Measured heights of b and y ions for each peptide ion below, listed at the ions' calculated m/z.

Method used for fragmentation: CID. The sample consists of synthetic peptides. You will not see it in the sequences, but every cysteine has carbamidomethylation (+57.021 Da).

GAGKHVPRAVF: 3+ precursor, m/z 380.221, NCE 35
> 129.066 = 30 (b2)
> 166.086 = 170 (y1)
> 186.087 = 20 (b3)
> 226.124 = 50 (b5++)
> 275.658 = 260 (b6++)
> 295.176 = 190 (y5++)
> 314.182 = 10 (b4)
> 344.711 = 70 (y6++)
> 413.240 = 50 (y7++)
> 437.754 = 40 (b9++)
> 451.241 = 280 (b5)
> 487.288 = 999 (b10++)
> 492.293 = 10 (y4)
> 505.798 = 400 (y9++)
> 550.310 = 90 (b6)
> 589.346 = 719 (y5)
> 688.414 = 20 (y6)

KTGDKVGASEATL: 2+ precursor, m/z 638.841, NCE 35
> 230.150 = 31 (b2)
> 233.150 = 102 (y2)
> 287.171 = 10 (b3)
> 304.187 = 31 (y3)
> 379.214 = 10 (b8++)
> 402.198 = 204 (b4)
> 422.730 = 20 (b9++)
> 433.229 = 20 (y4)
> 487.251 = 82 (b10++)
> 495.759 = 20 (y10++)
> 520.261 = 82 (y5)
> 522.770 = 357 (b11++)
> 524.269 = 51 (y11++)
> 530.293 = 133 (b5)
> 573.293 = 999 (b12++)
> 574.793 = 51 (y12++)
> 591.298 = 20 (y6)
> 629.362 = 785 (b6)
> 648.320 = 20 (y7)
> 686.383 = 82 (b7)
> 747.388 = 92 (y8)
> 757.420 = 296 (b8)
> 844.452 = 82 (b9)
> 875.483 = 265 (y9)
> 973.495 = 184 (b10)
> 990.510 = 20 (y10)
> 1044.532 = 326 (b11)
> 1047.532 = 265 (y11)
> 1145.580 = 10 (b12)
> 1148.579 = 520 (y12)

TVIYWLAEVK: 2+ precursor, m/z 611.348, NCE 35
> 201.123 = 220 (b2)
> 246.181 = 60 (y2)
> 314.207 = 170 (b3)
> 375.224 = 220 (y3)
> 446.261 = 230 (y4)
> 477.271 = 110 (b4)
> 511.289 = 150 (y8++)
> 559.345 = 150 (y5)
> 560.824 = 40 (y9++)
> 663.350 = 50 (b5)
> 745.424 = 340 (y6)
> 776.434 = 110 (b6)
> 847.471 = 150 (b7)
> 908.488 = 569 (y7)
> 976.514 = 40 (b8)
> 1021.572 = 999 (y8)
> 1075.582 = 70 (b9)